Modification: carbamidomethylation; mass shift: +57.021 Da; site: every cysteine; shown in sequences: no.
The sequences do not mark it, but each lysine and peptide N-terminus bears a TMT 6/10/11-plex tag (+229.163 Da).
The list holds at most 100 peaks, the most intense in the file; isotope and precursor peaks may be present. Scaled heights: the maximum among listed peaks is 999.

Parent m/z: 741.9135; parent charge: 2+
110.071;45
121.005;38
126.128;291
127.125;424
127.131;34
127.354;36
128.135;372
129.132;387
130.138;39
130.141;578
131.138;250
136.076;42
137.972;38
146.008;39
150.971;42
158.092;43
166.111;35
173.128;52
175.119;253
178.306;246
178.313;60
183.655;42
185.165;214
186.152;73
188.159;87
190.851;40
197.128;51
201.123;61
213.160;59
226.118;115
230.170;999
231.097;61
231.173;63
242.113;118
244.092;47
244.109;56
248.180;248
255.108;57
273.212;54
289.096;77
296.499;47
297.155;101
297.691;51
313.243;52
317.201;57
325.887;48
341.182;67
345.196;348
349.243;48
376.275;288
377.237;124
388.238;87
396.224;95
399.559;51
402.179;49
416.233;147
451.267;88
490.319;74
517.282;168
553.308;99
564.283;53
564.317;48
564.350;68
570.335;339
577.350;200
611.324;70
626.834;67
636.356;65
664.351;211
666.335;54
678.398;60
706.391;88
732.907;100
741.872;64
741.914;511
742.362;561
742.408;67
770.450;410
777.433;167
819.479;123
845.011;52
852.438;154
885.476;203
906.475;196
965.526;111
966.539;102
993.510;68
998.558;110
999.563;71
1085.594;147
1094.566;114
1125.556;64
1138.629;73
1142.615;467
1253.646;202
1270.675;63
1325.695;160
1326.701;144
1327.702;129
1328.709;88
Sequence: DATFLESNK [very high]
Molecular formula: C60[13C]8H109N13[15N]2O21
Monoisotopic mass: 1481.8132 Da
Backbone bonds with an ion: 8 of 8
Species: Mus musculus
Residues the ladder does not order: none
Fragment annotation:
- reporter, 126.128
- reporter, 127.125
- reporter, 127.131
- reporter, 128.135
- reporter, 129.132
- reporter, 130.138
- reporter, 130.141
- reporter, 131.138
- whole tag, 230.170
- whole tag M+1, 231.173
- a_1, 317.201
- b_1, 345.196
- y_1, 376.275
- a_2, 388.238
- b_2, 416.233
- y_2, 490.319
- b_3, 517.282
- y_3, 577.350
- a_4, 636.356
- b_4, 664.351
- y_4, 706.391
- p-H2O²⁺, 732.907
- p²⁺, 741.914
- b_5, 777.433
- y_5, 819.479
- b_6, 906.475
- b_7, 993.510
- y_8, 1138.629

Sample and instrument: The biological material was derived from Mus musculus. Conditions of this sample: material: jejunal tissue. Peptides were generated by digestion with trypsin. The instrument in this experiment was Orbitrap Fusion Lumos; ions were fragmented by HCD.